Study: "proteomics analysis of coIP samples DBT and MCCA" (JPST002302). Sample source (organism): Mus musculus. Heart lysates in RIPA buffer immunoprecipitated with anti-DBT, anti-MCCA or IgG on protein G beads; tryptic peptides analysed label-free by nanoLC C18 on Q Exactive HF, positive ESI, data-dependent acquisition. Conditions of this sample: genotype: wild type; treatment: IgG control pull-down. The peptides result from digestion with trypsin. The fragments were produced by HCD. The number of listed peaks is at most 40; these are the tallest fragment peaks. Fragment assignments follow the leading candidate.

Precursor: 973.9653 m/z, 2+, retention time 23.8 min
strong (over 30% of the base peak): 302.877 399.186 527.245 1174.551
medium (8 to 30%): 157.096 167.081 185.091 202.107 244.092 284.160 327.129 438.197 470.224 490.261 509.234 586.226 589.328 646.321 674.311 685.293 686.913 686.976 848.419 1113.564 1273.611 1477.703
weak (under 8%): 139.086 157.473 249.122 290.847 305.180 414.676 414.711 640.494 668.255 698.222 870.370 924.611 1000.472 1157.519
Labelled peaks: [(305.18, "y3 +TGK"), (490.26, "y5 +GQ"), (589.33, "y6 +V"), (848.42, "y8 +MQ"), (1174.55, "y11 +PND"), (1273.61, "y12 +V"), (1477.70, "y14 +GF"), (185.09, "b2 +(ac)-AA"), (284.16, "b3 +V"), (399.19, "b4 +D"), (470.22, "b5 +A"), (527.25, "b6 +G"), (674.31, "b7 +F"), (1157.52, "y11-NH3"), (167.08, "b2-H2O"), (509.23, "b6-H2O"), (157.10, "a2"), (646.32, "a7"), (244.09, "DAG internal"), (327.13, "PND internal"), (586.23, "PNDMQ internal"), (685.29, "PNDMQV internal")]
Proposed peptides: {"(ac)-AAVDAGFVPNDMQVGQTGK": 0.90}
Modified residues: acetylation on the N-terminus; Formula: C83H131N23O29S; Bond coverage: 11 of 18; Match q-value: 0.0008; Species: Mus musculus; Order taken from the database: A1-A2, P9-D11, M12-Q13, G15-Q16, T17-K19